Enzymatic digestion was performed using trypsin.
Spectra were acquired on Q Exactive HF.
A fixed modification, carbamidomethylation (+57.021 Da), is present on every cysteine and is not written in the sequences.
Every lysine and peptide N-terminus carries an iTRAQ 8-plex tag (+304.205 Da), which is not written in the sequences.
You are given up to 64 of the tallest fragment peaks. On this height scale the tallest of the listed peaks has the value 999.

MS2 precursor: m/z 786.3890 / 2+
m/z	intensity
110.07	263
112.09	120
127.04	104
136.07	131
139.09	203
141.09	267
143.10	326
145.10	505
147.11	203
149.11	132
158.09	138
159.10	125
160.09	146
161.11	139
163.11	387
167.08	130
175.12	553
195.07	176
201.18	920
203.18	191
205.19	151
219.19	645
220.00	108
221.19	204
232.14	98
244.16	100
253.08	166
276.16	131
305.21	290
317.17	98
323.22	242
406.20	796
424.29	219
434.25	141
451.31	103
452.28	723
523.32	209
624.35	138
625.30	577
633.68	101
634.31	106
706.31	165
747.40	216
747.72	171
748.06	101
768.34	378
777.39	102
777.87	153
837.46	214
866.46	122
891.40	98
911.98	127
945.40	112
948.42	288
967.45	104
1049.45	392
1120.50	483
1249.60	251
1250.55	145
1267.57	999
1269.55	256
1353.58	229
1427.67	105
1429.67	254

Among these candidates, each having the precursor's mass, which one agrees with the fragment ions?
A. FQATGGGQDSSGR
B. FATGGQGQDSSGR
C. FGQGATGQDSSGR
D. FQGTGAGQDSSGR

Candidate B.

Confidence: 99%
Interpreted peaks: y4 406.20 | b1 452.28 | y1 175.12 | y12 1120.50 | y11 1049.45 | y10 948.42 | a1 424.29 | b2 523.32 | y7 706.31 | precursor-NH3++ 777.87 | y1-NH3 158.09 | b6 866.46 | immonium R-NH3 112.09 | precursor-H2O++ 777.39 | y2 232.14 | y9 891.40